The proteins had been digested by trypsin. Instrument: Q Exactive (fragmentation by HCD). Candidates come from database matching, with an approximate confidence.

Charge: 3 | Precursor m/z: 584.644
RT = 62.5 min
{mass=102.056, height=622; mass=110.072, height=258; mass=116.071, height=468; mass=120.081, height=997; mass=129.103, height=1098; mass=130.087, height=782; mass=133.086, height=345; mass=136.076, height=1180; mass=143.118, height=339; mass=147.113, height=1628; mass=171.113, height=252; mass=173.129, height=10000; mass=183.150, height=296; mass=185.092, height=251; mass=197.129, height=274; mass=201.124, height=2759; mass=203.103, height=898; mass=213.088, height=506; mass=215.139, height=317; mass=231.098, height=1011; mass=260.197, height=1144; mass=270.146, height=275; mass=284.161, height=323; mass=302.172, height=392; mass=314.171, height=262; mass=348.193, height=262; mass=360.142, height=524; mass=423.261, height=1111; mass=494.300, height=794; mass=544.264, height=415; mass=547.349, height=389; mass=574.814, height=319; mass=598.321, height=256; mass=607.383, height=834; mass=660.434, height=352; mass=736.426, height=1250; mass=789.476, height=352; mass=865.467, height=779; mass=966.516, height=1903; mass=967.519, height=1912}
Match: KASLESM[+15.9949]EAEISSLLK
Match confidence: 0.90
Mods: oxidation on M7; Formula: C74H130N18O28S; Intensity explained: 18%; Cleavages seen: 5 of 15; Residues whose order the peaks leave open: K1-A9, S12-L14
Interpreted peaks:
102.056 → imm. E
129.103 → y1-H2O
130.087 → y1-NH3
147.113 → y1
260.197 → y2
270.146 → b3-NH3
547.349 → y5
598.321 → b6-H2O
660.434 → y6
789.476 → y7